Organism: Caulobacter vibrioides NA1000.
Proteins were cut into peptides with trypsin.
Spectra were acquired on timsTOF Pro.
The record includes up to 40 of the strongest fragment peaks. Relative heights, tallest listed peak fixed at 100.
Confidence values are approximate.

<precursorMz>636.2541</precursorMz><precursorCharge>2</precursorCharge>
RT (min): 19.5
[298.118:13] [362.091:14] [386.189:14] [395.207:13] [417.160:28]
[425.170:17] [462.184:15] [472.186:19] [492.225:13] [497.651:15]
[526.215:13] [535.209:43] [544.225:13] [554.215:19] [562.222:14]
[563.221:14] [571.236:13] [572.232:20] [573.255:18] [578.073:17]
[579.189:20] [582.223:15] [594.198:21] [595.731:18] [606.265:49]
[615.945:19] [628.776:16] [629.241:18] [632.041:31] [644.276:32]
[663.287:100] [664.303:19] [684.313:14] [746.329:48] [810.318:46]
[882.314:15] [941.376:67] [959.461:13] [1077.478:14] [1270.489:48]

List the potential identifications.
{"MAQMM(ox)GGGDMAR": "99%"}

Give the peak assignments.
492.23 is y(4), 606.27 is y(6) +GG, 663.29 is y(7) +G, 810.32 is y(8) +M(ox), 941.38 is y(9) +M, 535.21 is y(10)^2+ +Q, 462.18 is b(4), 746.33 is y(8)-CH4SO, 526.22 is y(10)-H2O^2+, 562.22 is y(11)-NH3^2+

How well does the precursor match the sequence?
m/z (calc) = 636.2536; error = +0.8 ppm.

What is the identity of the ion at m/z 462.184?
m/z 462.184: b(4), the first 4 residues (MAQM), charge 1+.

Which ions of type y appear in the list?
y4, y6, y7, y8, y9 and y10.

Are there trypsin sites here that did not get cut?
No missed sites.